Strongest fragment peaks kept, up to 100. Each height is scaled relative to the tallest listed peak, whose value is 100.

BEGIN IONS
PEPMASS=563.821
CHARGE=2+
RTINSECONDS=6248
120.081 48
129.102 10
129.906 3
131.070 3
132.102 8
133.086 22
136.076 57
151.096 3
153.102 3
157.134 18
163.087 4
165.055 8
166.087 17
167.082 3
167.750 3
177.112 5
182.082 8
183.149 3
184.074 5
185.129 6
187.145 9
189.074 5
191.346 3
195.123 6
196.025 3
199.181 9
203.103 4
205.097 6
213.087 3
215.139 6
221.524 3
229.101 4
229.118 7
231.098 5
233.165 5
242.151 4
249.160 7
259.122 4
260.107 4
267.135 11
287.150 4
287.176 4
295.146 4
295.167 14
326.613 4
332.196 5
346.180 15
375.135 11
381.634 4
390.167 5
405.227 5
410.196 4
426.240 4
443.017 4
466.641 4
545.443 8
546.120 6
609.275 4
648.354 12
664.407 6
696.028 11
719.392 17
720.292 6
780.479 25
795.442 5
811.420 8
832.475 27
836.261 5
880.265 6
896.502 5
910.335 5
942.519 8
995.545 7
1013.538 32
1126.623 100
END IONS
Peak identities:
  136.076 imm(Y)
  120.081 imm(F)
  832.475 b7
  157.134 a2
  719.392 b6
  295.167 y2
  132.102 y1
  942.519 y7
  995.545 b8
  185.129 b2
  664.407 y5
  332.196 b3
  795.442 y6
Leading candidate: ALFMKQIYL
Est. probability: 99%
Chemical formula: C55H87N11O12S | Calculated monoisotopic mass: 1125.6256 Da | Intensity explained: 31% | Source protein: Dynein regulatory complex protein 11 (IQCA1, Q86XH1) | Residues: 181-189 | Order not shown by the fragments: A1-L2, K5-Q6

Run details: The sample derives from Homo sapiens. The sample: material: primary tumor tissue (colon); clinical group: colorectal signet ring cell carcinoma; extract: HLA class I peptides (W6/32 immunoprecipitation). The analysis was done without digesting the sample with a protease. Instrument for these spectra: Orbitrap Ascend.